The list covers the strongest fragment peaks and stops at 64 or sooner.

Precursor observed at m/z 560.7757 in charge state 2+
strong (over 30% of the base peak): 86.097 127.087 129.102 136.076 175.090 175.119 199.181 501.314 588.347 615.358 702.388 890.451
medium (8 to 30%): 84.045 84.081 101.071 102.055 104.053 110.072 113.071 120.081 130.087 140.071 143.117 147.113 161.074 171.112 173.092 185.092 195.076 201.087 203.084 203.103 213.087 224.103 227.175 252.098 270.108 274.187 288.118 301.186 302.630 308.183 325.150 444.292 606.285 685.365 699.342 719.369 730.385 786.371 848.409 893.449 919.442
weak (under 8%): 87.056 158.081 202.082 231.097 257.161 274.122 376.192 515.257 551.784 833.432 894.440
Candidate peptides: {"ETGMNSGGIVR": "99%"}
Monoisotopic mass: 1119.5343 Da
Precursor error: +2.3 ppm
Share of listed intensity explained: 39%
Backbone bonds with an ion: 8 of 10
Residues whose order the peaks leave open: E1-T2, G8-I9
Peaks accounted for: 84.05 [Imm-E-H2O] | 86.10 [Imm-L/I] | 87.06 [Imm-N] | 102.06 [a1] | 104.05 [Imm-M] | 175.12 [y1] | 202.08 [int(SGG)] | 203.10 [a2] | 213.09 [b2-H2O] | 231.10 [b2] | 257.16 [y2-NH3] | 270.11 [b3-H2O] | 274.19 [y2] | 288.12 [b3] | 444.29 [y4] | 501.31 [y5] | 588.35 [y6] | 685.37 [y7-NH3] | 702.39 [y7] | 833.43 [y8] | 890.45 [y9]

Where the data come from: Species of origin: Echinococcus multilocularis. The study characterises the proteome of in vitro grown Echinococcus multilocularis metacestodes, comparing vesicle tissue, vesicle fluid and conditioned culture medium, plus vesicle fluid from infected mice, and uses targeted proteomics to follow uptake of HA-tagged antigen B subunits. Recorded for this sample: material: metacestode vesicle tissue; method: nanoLC C18, Q Exactive, data-dependent label-free. Digestion protease: trypsin. The fragments were produced by HCD.